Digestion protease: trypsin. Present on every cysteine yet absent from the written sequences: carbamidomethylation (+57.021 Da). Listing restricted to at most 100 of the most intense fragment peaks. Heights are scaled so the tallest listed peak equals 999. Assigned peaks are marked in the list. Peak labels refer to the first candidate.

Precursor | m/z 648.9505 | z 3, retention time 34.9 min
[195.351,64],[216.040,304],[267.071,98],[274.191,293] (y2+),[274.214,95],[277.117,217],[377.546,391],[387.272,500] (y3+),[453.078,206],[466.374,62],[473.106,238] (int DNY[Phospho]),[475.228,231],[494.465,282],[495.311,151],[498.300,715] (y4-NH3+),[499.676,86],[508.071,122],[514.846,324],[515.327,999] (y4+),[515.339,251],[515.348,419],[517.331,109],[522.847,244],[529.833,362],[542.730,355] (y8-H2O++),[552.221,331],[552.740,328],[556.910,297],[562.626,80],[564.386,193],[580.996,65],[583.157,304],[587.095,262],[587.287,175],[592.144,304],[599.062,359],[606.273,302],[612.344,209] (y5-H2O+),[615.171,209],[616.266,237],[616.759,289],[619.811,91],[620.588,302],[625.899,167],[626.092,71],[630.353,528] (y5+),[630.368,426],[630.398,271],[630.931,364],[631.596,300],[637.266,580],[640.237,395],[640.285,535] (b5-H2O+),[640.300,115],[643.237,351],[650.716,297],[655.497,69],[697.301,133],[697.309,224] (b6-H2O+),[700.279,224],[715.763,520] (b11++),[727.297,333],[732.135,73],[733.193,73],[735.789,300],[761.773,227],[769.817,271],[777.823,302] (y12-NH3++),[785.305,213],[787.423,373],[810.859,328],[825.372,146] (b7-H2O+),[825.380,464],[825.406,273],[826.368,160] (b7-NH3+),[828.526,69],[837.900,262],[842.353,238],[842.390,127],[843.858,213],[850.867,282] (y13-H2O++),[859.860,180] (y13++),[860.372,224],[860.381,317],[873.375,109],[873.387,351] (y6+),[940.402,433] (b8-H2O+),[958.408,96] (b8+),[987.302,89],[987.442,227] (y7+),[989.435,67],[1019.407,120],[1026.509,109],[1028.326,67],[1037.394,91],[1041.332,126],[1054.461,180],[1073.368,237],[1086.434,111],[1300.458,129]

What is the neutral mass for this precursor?
1943.830 Da, the result of (m/z minus 1.00728) times 3.

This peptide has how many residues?
A total of 15 residues.

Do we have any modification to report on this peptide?
Yes, it is modified: phosphorylation on Y10.

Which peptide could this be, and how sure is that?
EPFFHGQDNY[Phospho]DQLVR
ID confidence: near certain, 99%

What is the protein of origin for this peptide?
Casein kinase II subunit alpha' (CSNK2A2, P19784), residues 231 to 245.

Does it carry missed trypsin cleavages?
None.